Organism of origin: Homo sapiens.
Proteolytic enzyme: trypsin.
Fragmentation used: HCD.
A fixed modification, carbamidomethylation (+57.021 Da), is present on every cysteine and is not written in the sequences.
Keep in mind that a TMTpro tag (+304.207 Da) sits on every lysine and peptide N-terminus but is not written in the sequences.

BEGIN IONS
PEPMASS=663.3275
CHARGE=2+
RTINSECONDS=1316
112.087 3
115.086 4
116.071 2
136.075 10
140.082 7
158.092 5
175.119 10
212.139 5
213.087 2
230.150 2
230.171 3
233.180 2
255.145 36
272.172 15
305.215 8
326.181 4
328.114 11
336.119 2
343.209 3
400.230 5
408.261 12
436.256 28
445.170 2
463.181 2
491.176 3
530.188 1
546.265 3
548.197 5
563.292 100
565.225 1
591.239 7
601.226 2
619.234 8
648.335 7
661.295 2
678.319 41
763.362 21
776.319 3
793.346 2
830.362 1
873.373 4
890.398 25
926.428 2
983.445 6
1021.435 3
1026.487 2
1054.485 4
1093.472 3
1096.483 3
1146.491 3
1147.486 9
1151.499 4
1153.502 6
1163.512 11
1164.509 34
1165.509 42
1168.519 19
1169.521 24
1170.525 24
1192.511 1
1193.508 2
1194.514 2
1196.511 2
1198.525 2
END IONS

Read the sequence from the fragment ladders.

The precursor ion (m/z 663.3275, charge 2+) has a neutral mass of 1324.640 Da.

y series, C-terminal end first, starting from the mass of water plus a proton (19.018):
y1 175.119: +156.101 = R
y2 272.172: +97.053 = P
y3 343.209: +71.037 = A
y4 400.230: +57.021 = G
y5 563.292: +163.062 = Y
y6 678.319: +115.027 = D
y7 793.346: +115.027 = D
y8 890.398: +97.052 = P
From the end of the y ladder to the whole peptide (MH+): 435.25 = M with the terminal +304.21

Starting from a proton (1.007), the b series reads from the N-terminus:
b1 436.256: +435.249 = M with the terminal +304.21
b3 648.335: +212.079 = a gap (could be D + P, in either order)
b4 763.362: +115.027 = D
b5 926.428: +163.066 = Y
b6 983.445: +57.017 = G
b7 1054.485: +71.040 = A
Step from the final b ion to the whole peptide (MH+ - H2O): 253.15 = a gap (could be P + R, in either order)

Peptide: MPDDYGAPR | calculated mass: 1324.641 Da.

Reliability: very strong
Explained peaks: 112.087 -> imm R-NH3 | 136.075 -> imm Y | 158.092 -> y1-NH3 | 175.119 -> y1 | 213.087 -> internal PD | 255.145 -> y2-NH3 | 272.172 -> y2 | 305.215 -> intact tag | 326.181 -> y3-NH3 | 328.114 -> internal PDD | 336.119 -> internal DYG | 343.209 -> y3 | 400.230 -> y4 | 408.261 -> a1 | 436.256 -> b1 | 491.176 -> internal PDDY | 546.265 -> y5-NH3 | 548.197 -> internal PDDYG | 563.292 -> y5 | 619.234 -> internal PDDYGA | 648.335 -> b3 | 661.295 -> y6-NH3 | 678.319 -> y6 | 763.362 -> b4 | 776.319 -> y7-NH3 | 793.346 -> y7 | 873.373 -> y8-NH3 | 890.398 -> y8 | 926.428 -> b5 | 983.445 -> b6 | 1026.487 -> a7 | 1054.485 -> b7